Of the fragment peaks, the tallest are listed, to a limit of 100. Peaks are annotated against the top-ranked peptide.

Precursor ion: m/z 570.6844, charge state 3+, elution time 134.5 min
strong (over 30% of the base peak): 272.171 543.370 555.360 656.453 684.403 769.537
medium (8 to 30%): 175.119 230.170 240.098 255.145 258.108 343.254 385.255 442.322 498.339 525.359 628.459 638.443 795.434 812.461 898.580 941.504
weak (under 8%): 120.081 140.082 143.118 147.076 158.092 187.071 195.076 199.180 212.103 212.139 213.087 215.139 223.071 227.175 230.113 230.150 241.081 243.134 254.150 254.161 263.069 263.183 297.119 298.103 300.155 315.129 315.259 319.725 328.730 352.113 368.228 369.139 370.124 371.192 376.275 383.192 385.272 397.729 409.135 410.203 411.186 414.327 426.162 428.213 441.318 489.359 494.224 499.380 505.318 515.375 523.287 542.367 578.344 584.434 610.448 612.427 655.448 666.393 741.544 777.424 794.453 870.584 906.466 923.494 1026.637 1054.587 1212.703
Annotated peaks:
y1-NH3	158.092
y1	175.119
internal EG	187.071
internal LL-CO	199.180
internal TL	215.139
internal LL	227.175
internal EQ-CO	230.113
cleaved tag	230.170
internal EQ-H2O	240.098
internal LE	243.134
y2-H2O	254.161
y2-NH3	255.145
internal EQ	258.108
y2	272.171
internal QEG-H2O	297.119
internal EGI	300.155
internal QEG	315.129
a1	315.259
b1	343.254
y3-NH3	368.228
internal LEQ	371.192
y3	385.255
y7-H2O^2+	397.729
a2	414.327
internal QEGI	428.213
b2	442.322
y4	498.339
a3	515.375
b3-H2O	525.359
b3	543.370
y5	555.360
a4	628.459
b4-H2O	638.443
b4	656.453
y6-H2O	666.393
y6	684.403
a5	741.544
b5	769.537
y7-H2O	794.453
y7-NH3	795.434
y7	812.461
a6	870.584
b6	898.580
y8-H2O	923.494
y8	941.504
b7	1026.637
y9	1054.587
b9	1212.703
Match: [+229.1629]-LVTLLEQEGIIPR
Confidence: 99%
Explained intensity: 89% | Order taken from the database: none

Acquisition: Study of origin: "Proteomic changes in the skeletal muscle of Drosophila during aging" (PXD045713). Species: Drosophila melanogaster. Cleavage enzyme: trypsin. Measured on Orbitrap Fusion (HCD).